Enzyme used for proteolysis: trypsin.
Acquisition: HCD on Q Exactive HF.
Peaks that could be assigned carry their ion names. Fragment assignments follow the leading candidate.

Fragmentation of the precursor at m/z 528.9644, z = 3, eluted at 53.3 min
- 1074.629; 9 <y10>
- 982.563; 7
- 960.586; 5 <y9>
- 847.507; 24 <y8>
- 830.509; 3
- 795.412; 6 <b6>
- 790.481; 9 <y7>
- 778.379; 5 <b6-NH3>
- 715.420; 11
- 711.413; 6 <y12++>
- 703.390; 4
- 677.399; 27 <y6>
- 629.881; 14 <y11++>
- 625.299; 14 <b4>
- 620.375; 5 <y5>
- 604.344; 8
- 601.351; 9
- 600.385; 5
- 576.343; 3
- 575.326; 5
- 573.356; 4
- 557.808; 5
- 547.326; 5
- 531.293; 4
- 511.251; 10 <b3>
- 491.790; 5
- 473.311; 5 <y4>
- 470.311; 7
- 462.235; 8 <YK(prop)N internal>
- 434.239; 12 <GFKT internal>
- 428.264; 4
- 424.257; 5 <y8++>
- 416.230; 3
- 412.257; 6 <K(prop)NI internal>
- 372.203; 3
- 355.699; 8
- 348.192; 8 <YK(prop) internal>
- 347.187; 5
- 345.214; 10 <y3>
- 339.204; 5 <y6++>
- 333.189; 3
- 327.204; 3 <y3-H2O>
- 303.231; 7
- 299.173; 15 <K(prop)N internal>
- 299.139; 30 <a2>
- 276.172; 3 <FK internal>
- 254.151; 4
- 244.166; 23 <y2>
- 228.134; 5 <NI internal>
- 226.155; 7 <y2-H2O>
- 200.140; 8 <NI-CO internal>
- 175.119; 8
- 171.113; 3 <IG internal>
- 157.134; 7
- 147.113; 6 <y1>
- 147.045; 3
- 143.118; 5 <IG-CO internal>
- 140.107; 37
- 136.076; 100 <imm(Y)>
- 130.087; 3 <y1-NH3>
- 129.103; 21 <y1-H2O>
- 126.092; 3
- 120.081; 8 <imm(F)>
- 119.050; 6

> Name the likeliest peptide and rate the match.
YYK(prop)NIGLGFKTPK
Estimated probability: 0.90